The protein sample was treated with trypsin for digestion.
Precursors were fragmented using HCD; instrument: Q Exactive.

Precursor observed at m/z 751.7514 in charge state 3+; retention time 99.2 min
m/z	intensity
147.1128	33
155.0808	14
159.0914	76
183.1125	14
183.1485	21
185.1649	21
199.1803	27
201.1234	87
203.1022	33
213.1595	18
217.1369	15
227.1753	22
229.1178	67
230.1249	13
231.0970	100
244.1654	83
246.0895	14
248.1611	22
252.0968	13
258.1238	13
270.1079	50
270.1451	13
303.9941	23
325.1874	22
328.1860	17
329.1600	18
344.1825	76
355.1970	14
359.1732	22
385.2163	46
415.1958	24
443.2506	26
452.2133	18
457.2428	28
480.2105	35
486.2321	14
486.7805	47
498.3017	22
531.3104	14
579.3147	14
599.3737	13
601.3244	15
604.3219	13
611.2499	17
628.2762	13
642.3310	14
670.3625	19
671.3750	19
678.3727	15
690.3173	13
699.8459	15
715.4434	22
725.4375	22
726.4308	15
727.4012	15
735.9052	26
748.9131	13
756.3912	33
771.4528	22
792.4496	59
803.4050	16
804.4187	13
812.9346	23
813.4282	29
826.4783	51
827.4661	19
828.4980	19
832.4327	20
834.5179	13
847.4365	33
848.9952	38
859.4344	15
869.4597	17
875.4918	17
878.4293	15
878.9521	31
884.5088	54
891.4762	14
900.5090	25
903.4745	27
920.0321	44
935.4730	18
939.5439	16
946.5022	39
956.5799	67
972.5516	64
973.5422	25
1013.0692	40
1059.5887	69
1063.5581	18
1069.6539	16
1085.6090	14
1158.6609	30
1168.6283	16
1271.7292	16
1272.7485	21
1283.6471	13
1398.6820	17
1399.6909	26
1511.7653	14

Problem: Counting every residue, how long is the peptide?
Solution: It has 20 residues.

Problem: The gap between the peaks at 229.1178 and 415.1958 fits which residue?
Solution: The gap equals 186.0780 and corresponds to tryptophan (W), which has a residue mass of 186.0793.

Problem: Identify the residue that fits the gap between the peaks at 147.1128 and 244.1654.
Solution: Taking the difference yields 97.0526, in agreement with proline (P), residue mass 97.0528.

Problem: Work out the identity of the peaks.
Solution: 147.1128 [y1 +K], 244.1654 [y2 +P], 834.5179 [y7], 735.9052 [y13++], 792.4496 [y14++ +L], 848.9952 [y15++ +L], 884.5088 [y16++ +A], 920.0321 [y17++ +A], 1013.0692 [y18++ +W], 229.1178 [b2 +VE], 415.1958 [b3 +W], 486.2321 [b4 +A], 670.3625 [b6 +AL], 727.4012 [y13-NH3++], 201.1234 [a2], 325.1874 [int(QVP)], 329.1600 [int(WAA)], 159.0914 [imm. W]

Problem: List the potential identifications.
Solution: VEWAALLEAADHLHLIQVPK, 99%
Apparently also in the isolation window: DGPLNMILDDGGDLTNLIHTK (3+, m/z 751.38): 248.1611 [y2], 270.1079 [b3], 385.2163 [y3], 498.3017 [y4], 628.2762 [b6], 826.4783 [y7], 1168.6283 [y11], 1398.6820 [y13], 1511.7653 [y14]